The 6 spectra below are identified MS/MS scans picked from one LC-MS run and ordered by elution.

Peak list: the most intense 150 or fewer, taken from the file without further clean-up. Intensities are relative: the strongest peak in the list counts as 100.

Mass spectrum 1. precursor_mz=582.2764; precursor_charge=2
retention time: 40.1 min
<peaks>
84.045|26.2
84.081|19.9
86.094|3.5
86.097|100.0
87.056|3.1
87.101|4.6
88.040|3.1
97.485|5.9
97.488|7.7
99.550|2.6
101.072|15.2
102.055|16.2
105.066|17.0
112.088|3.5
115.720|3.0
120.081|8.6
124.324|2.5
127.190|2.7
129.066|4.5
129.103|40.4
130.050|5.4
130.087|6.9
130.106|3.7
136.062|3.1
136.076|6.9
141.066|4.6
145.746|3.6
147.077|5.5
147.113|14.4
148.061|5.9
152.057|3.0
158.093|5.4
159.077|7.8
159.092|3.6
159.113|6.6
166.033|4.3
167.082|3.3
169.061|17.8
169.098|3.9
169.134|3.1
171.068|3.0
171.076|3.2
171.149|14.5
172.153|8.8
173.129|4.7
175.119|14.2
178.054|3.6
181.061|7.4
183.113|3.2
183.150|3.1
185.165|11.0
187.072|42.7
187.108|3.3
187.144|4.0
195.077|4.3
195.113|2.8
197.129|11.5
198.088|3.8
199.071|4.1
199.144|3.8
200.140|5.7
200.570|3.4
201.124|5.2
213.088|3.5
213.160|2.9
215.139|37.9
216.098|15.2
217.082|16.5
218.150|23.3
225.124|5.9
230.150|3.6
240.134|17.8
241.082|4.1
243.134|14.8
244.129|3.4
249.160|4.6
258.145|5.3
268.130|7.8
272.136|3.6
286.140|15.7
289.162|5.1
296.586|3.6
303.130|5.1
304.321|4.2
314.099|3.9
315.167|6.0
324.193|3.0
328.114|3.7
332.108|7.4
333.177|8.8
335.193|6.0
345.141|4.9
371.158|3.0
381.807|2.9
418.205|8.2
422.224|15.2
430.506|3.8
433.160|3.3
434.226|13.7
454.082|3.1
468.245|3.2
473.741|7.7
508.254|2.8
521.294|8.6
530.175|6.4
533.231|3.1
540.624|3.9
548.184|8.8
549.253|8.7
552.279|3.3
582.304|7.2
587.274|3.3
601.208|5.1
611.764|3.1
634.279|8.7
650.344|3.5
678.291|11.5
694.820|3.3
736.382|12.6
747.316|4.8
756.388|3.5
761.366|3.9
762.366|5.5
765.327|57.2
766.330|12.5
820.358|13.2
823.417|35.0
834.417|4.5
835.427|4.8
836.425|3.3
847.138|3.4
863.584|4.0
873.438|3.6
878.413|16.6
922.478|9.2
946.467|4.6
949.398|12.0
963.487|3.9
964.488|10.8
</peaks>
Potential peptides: {"EGVISEDTDAK": "99%"}
PTMs: none
Annotated peaks:
y1 147.113
y2 218.150
y3 333.177
y4 434.226
y5 549.253
y6 678.291
y7 765.327
y8 878.413
b2 187.072
b3 286.140
y1-H2O 129.103
y1-NH3 130.087
y2-H2O 200.140
y2-NH3 201.124
y3-H2O 315.167
y7-H2O 747.316
b2-H2O 169.061
b3-H2O 268.130
b5-H2O 468.245
a1 102.055
a2 159.077
a3 258.145
int(SED-H2O) 314.099
int(SED) 332.108
int(SEDT) 433.160
imm. E-H2O 84.045
imm. K-NH3 84.081
imm. L/I 86.097
imm. D 88.040
imm. L/I M+1 87.101
y1-H2O M+1 130.106
y7 M+1 766.330

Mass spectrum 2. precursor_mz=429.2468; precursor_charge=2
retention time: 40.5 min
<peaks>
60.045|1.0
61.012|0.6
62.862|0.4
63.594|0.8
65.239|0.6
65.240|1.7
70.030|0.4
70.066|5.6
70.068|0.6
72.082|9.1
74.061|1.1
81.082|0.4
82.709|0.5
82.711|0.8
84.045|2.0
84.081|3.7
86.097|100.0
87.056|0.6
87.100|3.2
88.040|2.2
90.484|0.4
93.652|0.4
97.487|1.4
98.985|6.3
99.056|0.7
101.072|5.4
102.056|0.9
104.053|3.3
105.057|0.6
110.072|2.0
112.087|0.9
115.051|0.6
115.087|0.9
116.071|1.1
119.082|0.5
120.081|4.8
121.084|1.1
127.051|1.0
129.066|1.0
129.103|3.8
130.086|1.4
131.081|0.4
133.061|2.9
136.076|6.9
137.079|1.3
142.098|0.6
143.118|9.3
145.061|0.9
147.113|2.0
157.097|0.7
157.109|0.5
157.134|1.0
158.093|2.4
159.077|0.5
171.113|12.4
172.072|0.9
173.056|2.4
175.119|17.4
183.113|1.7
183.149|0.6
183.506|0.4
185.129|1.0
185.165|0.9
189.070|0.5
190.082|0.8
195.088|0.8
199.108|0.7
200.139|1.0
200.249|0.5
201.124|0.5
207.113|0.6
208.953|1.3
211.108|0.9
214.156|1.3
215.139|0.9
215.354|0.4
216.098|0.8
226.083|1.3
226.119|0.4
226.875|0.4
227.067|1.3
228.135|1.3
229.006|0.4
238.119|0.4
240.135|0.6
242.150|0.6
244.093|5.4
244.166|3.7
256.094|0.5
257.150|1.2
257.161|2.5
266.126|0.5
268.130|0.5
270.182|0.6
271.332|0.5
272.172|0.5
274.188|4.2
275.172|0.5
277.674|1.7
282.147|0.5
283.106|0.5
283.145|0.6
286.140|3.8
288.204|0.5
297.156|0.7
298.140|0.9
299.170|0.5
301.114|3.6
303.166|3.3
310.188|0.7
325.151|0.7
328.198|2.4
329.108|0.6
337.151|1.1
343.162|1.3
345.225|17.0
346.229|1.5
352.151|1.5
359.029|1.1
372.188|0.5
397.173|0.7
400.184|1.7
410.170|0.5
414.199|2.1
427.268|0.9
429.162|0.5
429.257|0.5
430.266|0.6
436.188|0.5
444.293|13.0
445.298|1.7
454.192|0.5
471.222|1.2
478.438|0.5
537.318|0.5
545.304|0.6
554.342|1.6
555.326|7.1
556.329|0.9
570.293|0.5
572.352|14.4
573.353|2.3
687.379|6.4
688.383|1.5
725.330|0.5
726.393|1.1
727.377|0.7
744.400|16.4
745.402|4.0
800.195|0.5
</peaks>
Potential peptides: {"LGDQVGIR": "99%"}
PTMs: none
Annotated peaks:
y1 175.119
y2 288.204
y3 345.225
y4 444.293
y5 572.352
y6 687.379
y7 744.400
b2 171.113
b3 286.140
b4 414.199
b6 570.293
y1-H2O 157.109
y1-NH3 158.093
y3-NH3 328.198
y4-NH3 427.268
y5-NH3 555.326
y7-H2O 726.393
y7-NH3 727.377
b3-H2O 268.130
b4-NH3 397.173
a2 143.118
int(VG-CO) 129.103
int(GD-CO) 145.061
int(VG) 157.097
int(GD) 173.056
int(QV-CO) 200.139
int(DQ-CO) 216.098
int(QV) 228.135
int(DQ) 244.093
int(VGI) 270.182
int(GDQ) 301.114
int(DQV) 343.162
int(GDQV) 400.184
imm. V 72.082
imm. Q-NH3 84.045
imm. L/I 86.097
imm. D 88.040
imm. Q 101.072
imm. R-NH3 112.087
imm. L/I M+1 87.100
y3 M+1 346.229
y4 M+1 445.298
y5-NH3 M+1 556.329
y5 M+1 573.353
y6 M+1 688.383
y7 M+1 745.402

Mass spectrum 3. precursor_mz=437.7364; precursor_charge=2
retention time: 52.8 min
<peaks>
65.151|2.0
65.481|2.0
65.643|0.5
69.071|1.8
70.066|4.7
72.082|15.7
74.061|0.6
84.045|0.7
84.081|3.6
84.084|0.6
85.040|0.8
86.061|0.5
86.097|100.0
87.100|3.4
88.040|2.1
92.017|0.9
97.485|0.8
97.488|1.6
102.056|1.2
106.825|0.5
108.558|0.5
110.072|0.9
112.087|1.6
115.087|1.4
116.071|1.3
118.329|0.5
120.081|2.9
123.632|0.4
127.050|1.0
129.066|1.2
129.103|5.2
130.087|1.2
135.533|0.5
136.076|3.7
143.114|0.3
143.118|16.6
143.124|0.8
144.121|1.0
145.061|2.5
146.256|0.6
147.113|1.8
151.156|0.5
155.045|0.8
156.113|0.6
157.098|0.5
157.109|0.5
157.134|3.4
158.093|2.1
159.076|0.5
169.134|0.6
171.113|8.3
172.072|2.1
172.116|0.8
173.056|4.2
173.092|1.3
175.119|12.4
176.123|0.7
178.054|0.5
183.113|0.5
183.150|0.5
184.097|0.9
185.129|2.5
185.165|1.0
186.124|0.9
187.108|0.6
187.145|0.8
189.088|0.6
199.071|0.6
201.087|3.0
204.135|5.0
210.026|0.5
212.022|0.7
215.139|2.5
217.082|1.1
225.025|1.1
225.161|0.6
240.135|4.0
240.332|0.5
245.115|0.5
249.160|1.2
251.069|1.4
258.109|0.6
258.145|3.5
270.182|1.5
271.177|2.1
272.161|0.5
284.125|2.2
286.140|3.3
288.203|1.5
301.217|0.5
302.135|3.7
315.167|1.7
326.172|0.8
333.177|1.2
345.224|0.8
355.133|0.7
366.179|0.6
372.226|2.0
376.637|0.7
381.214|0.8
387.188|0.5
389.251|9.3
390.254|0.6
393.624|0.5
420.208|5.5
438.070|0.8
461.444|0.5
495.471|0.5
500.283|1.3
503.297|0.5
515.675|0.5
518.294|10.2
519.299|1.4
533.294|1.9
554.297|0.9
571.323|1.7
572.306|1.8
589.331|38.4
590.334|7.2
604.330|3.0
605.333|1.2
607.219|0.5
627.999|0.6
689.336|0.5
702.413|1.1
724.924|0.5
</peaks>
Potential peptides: {"DGLAETLR": "98%"}
PTMs: none
Annotated peaks:
y1 175.119
y2 288.203
y3 389.251
y4 518.294
y5 589.331
y6 702.413
b2 173.056
b3 286.140
y1-H2O 157.109
y1-NH3 158.093
y2-NH3 271.177
y3-NH3 372.226
y4-H2O 500.283
y5-H2O 571.323
y5-NH3 572.306
b2-H2O 155.045
a1 88.040
a2 145.061
a3 258.145
int(GL-CO) 143.118
int(LA-CO) 157.134
int(GL) 171.113
int(AE-CO) 173.092
int(LA) 185.129
int(TL-CO) 187.145
int(AE) 201.087
int(TL) 215.139
int(AET-H2O) 284.125
int(AET) 302.135
imm. T 74.061
imm. E-H2O 84.045
imm. L/I 86.097
imm. E 102.056
imm. R-NH3 112.087
imm. L/I M+1 87.100
int(GL-CO) M+1 144.121
int(GL) M+1 172.116
y1 M+1 176.123
y3 M+1 390.254
y4 M+1 519.299
y5 M+1 590.334

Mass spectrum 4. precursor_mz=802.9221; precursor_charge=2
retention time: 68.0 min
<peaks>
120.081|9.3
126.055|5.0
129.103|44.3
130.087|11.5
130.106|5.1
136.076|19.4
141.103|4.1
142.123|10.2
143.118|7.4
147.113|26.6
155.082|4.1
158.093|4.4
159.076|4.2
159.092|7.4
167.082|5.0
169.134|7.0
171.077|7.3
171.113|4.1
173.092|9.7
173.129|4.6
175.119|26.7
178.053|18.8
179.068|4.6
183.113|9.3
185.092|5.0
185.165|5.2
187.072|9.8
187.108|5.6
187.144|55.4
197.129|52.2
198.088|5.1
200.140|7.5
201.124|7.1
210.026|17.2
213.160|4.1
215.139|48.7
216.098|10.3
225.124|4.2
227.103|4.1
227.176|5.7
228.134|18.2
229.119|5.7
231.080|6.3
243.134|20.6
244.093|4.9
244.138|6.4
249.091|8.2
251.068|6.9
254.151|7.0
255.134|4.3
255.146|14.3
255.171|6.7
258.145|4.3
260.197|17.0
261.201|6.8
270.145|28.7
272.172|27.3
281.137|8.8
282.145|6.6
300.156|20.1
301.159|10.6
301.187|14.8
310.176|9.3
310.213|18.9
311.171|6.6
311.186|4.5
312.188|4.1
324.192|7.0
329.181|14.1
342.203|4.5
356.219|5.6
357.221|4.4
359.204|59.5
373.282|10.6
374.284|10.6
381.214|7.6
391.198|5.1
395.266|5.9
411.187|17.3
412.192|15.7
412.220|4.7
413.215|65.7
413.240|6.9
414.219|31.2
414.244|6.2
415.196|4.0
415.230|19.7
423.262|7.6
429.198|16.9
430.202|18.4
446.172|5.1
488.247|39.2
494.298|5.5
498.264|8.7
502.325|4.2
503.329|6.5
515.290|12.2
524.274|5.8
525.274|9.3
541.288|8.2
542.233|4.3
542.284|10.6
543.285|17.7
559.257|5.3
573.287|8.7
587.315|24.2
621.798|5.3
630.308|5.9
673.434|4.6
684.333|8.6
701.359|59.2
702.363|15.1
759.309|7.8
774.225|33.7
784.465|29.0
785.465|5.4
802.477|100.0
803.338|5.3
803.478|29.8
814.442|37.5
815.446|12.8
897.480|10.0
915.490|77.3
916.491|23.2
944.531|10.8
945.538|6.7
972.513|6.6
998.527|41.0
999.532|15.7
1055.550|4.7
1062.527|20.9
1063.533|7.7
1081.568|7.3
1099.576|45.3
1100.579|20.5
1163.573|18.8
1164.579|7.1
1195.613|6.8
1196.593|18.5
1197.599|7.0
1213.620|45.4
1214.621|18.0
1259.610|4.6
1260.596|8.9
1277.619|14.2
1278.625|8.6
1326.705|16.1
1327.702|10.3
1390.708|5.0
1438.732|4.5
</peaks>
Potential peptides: {"ITLNTM[Oxidation]TLNVESPR": "99%"}
PTMs: oxidation on M6
Annotated peaks:
y1 175.119
y2 272.172
y3 359.204
y4 488.247
y5 587.315
y6 701.359
y7 814.442
y8 915.490
y9 1062.527
y10 1163.573
y11 1277.619
y12 1390.708
b2 215.139
y1-NH3 158.093
y2-NH3 255.146
y6-NH3 684.333
y8-H2O 897.480
y9-CH4SO 998.527
y10-H2O(2+) 573.287
y11-CH4SO 1213.620
y11-H2O 1259.610
y11-NH3 1260.596
y11-H2O(2+) 630.308
y12-CH4SO 1326.705
b2-H2O 197.129
b3-H2O 310.213
b10-H2O 1099.576
a2 187.144
int(SP-H2O) 167.082
int(SP) 185.092
int(NT-H2O) 198.088
int(LN-CO) 200.140
int(VE-CO) 201.124
int(NT) 216.098
int(LN) 228.134
int(VE) 229.119
int(TM[Oxidation]-H2O) 231.080
int(TM[Oxidation]) 249.091
int(TLN-H2O) 311.171
int(TLN) 329.181
y6 M+1 702.363
y7 M+1 815.446
y8 M+1 916.491
y9-CH4SO M+1 999.532
y9 M+1 1063.533
b10-H2O M+1 1100.579
y10 M+1 1164.579
y11-CH4SO M+1 1214.621
y11 M+1 1278.625
y12-CH4SO M+1 1327.702

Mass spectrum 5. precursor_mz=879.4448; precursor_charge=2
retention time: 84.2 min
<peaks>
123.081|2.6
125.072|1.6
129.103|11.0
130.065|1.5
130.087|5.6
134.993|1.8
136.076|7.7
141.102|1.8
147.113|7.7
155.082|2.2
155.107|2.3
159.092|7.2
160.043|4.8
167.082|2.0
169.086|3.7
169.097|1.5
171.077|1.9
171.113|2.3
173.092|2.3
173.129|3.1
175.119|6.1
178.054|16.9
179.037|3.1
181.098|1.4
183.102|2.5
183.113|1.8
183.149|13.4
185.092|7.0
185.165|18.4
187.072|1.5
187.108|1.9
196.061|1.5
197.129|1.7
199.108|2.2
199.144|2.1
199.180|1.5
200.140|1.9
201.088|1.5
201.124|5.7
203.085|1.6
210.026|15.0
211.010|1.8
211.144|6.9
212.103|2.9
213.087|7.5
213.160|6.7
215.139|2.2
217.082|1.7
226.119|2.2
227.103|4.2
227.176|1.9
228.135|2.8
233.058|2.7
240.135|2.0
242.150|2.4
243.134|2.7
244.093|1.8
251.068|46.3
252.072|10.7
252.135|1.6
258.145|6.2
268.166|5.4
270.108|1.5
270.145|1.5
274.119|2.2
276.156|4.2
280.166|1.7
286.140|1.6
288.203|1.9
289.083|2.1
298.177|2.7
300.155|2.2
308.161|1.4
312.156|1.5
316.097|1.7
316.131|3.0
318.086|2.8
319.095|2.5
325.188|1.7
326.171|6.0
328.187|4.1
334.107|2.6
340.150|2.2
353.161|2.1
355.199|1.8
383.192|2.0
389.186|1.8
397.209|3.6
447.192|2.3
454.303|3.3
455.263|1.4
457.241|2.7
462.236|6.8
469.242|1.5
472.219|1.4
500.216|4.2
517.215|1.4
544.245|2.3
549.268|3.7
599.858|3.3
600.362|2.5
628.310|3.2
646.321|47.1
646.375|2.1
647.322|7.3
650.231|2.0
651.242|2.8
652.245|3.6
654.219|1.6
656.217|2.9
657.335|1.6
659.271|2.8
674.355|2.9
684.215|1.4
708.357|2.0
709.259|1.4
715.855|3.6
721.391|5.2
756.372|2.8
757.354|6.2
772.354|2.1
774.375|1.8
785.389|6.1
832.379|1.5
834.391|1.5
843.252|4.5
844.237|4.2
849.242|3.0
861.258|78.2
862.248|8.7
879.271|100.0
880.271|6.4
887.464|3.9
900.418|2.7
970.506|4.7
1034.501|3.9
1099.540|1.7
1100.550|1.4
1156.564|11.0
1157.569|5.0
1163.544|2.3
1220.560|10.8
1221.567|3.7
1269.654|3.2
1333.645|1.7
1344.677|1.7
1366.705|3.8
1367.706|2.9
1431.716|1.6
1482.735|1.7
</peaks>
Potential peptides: {"LVDPLGEM[Oxidation]LQPSWEK": "99%"}
PTMs: oxidation on M8
Annotated peaks:
y1 147.113
y2 276.156
y3 462.236
y4 549.268
y5 646.321
y6 774.375
y7 887.464
y8 1034.501
y9 1163.544
y10 1220.560
y11 1333.645
y12(2+) 715.855
b2 213.160
b3 328.187
b13 1482.735
y1-H2O 129.103
y1-NH3 130.087
y2-H2O 258.145
y5-H2O 628.310
y6-H2O 756.372
y6-NH3 757.354
y8-CH4SO 970.506
y9-CH4SO 1099.540
y10-CH4SO 1156.564
y11-CH4SO 1269.654
y12-CH4SO 1366.705
a2 185.165
int(PLG) 268.166
int(LGE) 300.155
int(VDP) 312.156
int(GEM[Oxidation]-H2O) 316.097
int(DPL) 326.171
int(GEM[Oxidation]) 334.107
int(DPLG) 383.192
int(M[Oxidation]LQ) 389.186
int(PLGE) 397.209
int(LGEM[Oxidation]) 447.192
int(PSWE) 500.216
int(PLGEM[Oxidation]) 544.245
imm. W 159.092
y5 M+1 647.322
y9-CH4SO M+1 1100.550
y10-CH4SO M+1 1157.569
y10 M+1 1221.567
y12-CH4SO M+1 1367.706

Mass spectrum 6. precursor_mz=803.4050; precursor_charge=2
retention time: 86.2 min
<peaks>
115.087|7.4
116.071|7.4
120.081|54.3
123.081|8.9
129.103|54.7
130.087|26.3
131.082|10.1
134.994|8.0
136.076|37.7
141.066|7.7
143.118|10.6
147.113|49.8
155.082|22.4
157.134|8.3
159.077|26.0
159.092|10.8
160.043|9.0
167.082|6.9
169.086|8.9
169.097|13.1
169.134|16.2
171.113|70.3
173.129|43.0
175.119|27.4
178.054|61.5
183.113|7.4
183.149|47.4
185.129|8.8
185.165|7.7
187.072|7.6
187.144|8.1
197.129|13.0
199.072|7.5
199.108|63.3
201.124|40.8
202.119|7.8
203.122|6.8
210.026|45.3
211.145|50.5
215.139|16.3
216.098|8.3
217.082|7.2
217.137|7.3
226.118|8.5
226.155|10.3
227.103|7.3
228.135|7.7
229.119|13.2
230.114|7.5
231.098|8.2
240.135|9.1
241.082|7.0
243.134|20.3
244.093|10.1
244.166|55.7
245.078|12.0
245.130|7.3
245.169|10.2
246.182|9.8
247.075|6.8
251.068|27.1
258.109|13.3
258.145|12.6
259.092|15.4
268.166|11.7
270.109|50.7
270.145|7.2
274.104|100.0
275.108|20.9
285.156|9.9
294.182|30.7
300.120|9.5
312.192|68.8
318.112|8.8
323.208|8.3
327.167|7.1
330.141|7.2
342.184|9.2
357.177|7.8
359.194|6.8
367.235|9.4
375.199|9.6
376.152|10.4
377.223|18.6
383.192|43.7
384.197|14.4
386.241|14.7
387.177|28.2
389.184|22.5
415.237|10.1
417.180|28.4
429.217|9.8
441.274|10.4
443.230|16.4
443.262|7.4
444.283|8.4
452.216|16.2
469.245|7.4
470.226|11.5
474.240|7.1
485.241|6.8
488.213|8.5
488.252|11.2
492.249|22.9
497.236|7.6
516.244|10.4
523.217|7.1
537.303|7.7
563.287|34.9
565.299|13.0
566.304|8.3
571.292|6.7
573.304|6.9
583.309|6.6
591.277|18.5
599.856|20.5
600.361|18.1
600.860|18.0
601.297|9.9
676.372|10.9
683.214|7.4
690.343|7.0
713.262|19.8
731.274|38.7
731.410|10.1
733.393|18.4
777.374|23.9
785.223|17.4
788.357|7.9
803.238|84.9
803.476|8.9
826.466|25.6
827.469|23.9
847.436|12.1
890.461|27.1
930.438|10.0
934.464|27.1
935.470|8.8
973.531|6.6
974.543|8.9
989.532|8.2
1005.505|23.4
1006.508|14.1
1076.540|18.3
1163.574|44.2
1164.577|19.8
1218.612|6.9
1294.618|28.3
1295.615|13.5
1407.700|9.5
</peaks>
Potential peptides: {"TPLMSAASNGIADMVK": "99%"}
PTMs: none
Annotated peaks:
y1 147.113
y2 246.182
y3 377.223
y4 492.249
y5 563.287
y6 676.372
y7 733.393
y8 847.436
y9 934.464
y10 1005.505
y11 1076.540
y12 1163.574
y13 1294.618
y14 1407.700
b2 199.108
b3 312.192
b4 443.230
b6 601.297
b10 930.438
y1-H2O 129.103
y1-NH3 130.087
y4-H2O 474.240
b3-H2O 294.182
a2 171.113
a4 415.237
a6 573.304
int(SAA) 230.114
int(NGI) 285.156
int(ADM) 318.112
int(ASNG) 330.141
int(PLM) 342.184
int(GIAD) 357.177
int(ADMV) 417.180
int(PLMS) 429.217
int(PLMSAA) 571.292
y9 M+1 935.470
y10 M+1 1006.508
y12 M+1 1164.577
y13 M+1 1295.615

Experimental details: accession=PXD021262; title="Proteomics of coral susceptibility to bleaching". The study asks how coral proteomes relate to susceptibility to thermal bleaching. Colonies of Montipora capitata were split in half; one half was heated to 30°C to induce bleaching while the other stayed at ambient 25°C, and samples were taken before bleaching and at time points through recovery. The sample: organism: Montipora capitata; material: coral tissue and skeletal matrix. Digested with trypsin. Which instrument and fragmentation? Q Exactive and HCD.